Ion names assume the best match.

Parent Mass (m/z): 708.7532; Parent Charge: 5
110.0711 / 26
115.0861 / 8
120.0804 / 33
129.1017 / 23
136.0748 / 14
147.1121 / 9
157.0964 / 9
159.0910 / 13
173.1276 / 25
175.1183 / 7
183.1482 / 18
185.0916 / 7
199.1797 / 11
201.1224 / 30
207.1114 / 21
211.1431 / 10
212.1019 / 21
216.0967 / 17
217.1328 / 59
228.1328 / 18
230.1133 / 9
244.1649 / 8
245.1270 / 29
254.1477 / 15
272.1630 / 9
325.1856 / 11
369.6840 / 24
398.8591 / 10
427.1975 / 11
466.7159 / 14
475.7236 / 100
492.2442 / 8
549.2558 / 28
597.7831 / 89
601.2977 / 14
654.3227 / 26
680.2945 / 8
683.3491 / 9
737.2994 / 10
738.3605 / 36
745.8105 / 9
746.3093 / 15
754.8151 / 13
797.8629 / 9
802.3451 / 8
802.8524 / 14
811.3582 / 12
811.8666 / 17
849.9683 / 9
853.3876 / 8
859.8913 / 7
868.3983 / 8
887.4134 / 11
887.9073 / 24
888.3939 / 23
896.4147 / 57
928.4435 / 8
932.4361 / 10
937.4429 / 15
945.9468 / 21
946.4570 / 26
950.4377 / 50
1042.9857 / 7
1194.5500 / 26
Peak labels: {"y8 2+": 475.7236, "y10 2+": 597.7831, "internal PF-CO": 217.1328, "b15 2+": 896.4147, "y8": 950.4377, "y6": 738.3605, "F immonium": 120.0804, "internal SI": 201.1224, "internal PF": 245.1270, "y9 2+": 549.2558, "y10": 1194.5500, "y11 2+": 654.3227, "H immonium": 110.0711, "internal SI-CO": 173.1276, "b15-NH3 2+": 887.9073, "y6 2+": 369.6840, "internal GV-CO": 129.1017, "b2-H2O": 212.1019, "b16 2+": 945.9468, "internal IP-CO": 183.1482, "internal GVA": 228.1328, "internal QS": 216.0967, "b13 2+ iso1": 811.8666, "b16-NH3 2+": 937.4429, "b12-NH3 2+": 746.3093, "y8-H2O 2+": 466.7159, "y5": 601.2977, "b13-NH3 2+": 802.8524, "b12 2+": 754.8151, "W immonium": 159.0910, "b13 2+": 811.3582, "b15-H2O 2+": 887.4134, "y7 2+": 427.1975, "y8-H2O": 932.4361, "internal IP": 211.1431, "y10 3+": 398.8591, "internal GV": 157.0964, "b12-H2O 2+": 745.8105, "b2": 230.1133, "b11-H2O 2+": 680.2945, "y7": 853.3876, "y1": 175.1183, "internal PS": 185.0916}
Assignment: QTWTHC(cam)EIHPSMILGVAASIIPFPDHNQSPR (probable, 90%)
Monoisotopic mass: 3538.7238 Da; Intensity explained: 81%; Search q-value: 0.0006; Protein match: DNA-directed RNA polymerase subunit beta (I6ZVJ0); Neutral mass: 3538.730 Da

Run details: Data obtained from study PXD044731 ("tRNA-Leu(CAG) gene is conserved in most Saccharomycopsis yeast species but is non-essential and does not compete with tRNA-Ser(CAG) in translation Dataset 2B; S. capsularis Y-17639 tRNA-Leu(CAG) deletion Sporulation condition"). The sample was sourced from Saccharomycopsis capsularis. The study asks whether the conserved tRNA-Leu(CAG) gene in Saccharomycopsis yeasts, which translate CUG as serine, contributes to translation, particularly during sporulation. This dataset covers a tRNA-Leu(CAG) deletion strain of S. capsularis grown under sporulation conditions, analysed by shotgun proteomics to check how CUG codons are translated. Peptides were produced with trypsin as the protease. The fragmentation method was HCD, and the measurements were made on Q Exactive.